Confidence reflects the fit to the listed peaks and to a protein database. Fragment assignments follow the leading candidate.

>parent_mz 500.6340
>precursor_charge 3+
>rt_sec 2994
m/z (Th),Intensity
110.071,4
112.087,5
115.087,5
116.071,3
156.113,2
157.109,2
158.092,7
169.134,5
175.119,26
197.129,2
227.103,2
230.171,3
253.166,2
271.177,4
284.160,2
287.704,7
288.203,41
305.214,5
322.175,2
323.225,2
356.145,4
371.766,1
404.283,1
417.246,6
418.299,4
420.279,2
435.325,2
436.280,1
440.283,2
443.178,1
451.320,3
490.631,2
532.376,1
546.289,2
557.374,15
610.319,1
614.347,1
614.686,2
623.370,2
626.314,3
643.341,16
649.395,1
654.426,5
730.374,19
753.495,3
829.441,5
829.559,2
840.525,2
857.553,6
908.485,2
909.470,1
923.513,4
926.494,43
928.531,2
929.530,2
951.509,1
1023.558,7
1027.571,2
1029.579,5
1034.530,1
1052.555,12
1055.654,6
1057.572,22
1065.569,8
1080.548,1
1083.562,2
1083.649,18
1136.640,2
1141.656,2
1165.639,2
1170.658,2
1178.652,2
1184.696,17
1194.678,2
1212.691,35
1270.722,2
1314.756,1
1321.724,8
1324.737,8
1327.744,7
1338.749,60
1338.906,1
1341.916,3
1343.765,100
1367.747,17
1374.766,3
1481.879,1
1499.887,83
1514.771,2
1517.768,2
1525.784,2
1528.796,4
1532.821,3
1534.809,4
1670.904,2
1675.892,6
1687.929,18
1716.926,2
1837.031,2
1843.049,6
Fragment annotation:
112.087 → imm(R-NH3)
157.109 → y1-H2O
158.092 → y1-NH3
175.119 → y1
271.177 → y2-NH3
284.160 → internal-PVS
287.704 → b2²⁺
288.203 → y2
305.214 → intact tag
322.175 → y5²⁺
356.145 → internal-PEE
417.246 → y3
418.299 → b1
420.279 → b5-H2O²⁺
443.178 → internal-SPEE
546.289 → y4
557.374 → b2-NH3
626.314 → y5-NH3
643.341 → y5
654.426 → b3-NH3
730.374 → y6
753.495 → b4-NH3
829.441 → y7
829.559 → a5
840.525 → b5-NH3
857.553 → b5
908.485 → y8-H2O
909.470 → y8-NH3
926.494 → y8
1055.654 → a7
1065.569 → y9-NH3
1083.649 → b7
1184.696 → a8
1194.678 → b8-H2O
1212.691 → b8
1499.887 → parent
Candidates, best first:
  (+304.21)-LRPVSPEEIR (99%)
PTMs: a TMTpro tag on the N-terminus; Molecular formula: C60[13C]7H115N17[15N]2O19; Precursor error: +0.6 ppm; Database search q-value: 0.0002; Measured neutral mass: 1498.880 Da; Residues whose order the peaks leave open: none

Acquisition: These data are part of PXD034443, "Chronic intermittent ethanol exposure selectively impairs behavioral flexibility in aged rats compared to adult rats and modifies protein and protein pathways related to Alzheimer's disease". Organism of origin: Rattus norvegicus. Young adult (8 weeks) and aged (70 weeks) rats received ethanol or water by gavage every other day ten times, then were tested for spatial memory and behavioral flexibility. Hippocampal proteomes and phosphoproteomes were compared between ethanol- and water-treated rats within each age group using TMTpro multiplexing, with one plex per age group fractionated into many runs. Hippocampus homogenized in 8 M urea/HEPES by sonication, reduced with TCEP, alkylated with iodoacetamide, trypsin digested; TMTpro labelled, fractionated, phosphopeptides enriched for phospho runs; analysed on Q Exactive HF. Conditions of this sample: material: hippocampus; time: young adult (8 weeks old at start); tmt mix: ethanol gavage and water gavage rats; fraction: 2. Digested with trypsin. MS used: Q Exactive HF.